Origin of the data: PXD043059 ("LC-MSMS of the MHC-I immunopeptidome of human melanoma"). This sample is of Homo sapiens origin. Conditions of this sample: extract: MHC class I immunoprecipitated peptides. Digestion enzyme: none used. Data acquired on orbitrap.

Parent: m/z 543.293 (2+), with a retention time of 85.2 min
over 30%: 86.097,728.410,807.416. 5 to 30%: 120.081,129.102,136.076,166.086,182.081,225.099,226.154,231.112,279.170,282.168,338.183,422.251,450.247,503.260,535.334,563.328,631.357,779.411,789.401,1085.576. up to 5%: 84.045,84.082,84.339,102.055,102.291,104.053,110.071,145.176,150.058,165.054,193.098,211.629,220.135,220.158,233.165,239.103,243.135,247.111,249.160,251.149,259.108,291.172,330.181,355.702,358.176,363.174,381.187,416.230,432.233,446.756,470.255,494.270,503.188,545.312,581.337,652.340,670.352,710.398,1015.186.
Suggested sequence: [Gln->pyro-Glu]-QFVPKSHLF 99%
Mods: cyclisation to pyroglutamate on the N-terminus | Explained intensity: 72% | Protein: WD repeat-containing protein 3 (WDR3, Q9UNX4) | Location: 640-648 | Protein's organism: Homo sapiens | Residues the ladder does not order: Q1-F2
What each peak is: a1 = 84.045, imm(K-NH3) = 84.082, imm(L/I) = 86.097, imm(H) = 110.071, imm(F) = 120.081, y1 = 166.086, internal-SH = 225.099, internal-PK = 226.154, a2 = 231.112, internal-HL = 251.149, b2 = 259.108, y2 = 279.170, a3 = 330.181, internal-SHL = 338.183, y6-H2O++ = 355.702, b3 = 358.176, y3 = 416.230, internal-PKSH = 450.247, y4 = 503.260, internal-PKSHL = 563.328, y5 = 631.357, b6-H2O = 652.340, b6 = 670.352, y6-H2O = 710.398, y6 = 728.410, b7-H2O = 789.401, b7 = 807.416, parent = 1085.576